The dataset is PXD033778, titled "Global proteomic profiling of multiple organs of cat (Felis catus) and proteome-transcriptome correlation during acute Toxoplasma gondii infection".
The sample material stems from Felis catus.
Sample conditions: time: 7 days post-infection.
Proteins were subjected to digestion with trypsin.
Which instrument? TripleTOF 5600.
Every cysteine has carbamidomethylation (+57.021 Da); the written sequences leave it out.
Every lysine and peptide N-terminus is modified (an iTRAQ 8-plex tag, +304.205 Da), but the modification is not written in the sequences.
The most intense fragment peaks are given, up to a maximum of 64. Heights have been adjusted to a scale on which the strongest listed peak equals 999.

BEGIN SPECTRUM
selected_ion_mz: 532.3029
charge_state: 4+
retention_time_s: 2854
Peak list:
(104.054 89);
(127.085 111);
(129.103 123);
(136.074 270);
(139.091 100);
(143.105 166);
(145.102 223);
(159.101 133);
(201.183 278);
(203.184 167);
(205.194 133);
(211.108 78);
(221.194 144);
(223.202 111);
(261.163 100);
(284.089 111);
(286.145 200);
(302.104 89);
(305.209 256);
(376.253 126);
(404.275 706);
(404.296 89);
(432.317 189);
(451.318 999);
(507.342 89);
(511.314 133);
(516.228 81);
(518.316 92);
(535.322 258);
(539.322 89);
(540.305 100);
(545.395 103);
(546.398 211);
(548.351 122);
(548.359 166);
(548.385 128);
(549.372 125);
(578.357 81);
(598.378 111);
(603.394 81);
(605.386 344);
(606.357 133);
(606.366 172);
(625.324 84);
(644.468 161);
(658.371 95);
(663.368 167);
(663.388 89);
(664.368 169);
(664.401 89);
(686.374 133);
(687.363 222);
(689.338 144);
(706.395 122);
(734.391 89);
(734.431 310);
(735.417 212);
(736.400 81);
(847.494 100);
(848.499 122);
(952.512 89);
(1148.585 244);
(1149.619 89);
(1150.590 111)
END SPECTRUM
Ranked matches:
1) VMAGALEGDIFIGPK - 65%
2) VMAGALEGDLFIGPK - 30%
Observed mass: 2125.182 Da
Peak labels under the best match: 451.318 is y1, 605.386 is y3, 404.275 is b1, 535.322 is b2, 606.357 is b3, 663.388 is b4, 734.431 is b5, 847.494 is b6, 1148.585 is b9, 578.357 is a3, 104.054 is immonium M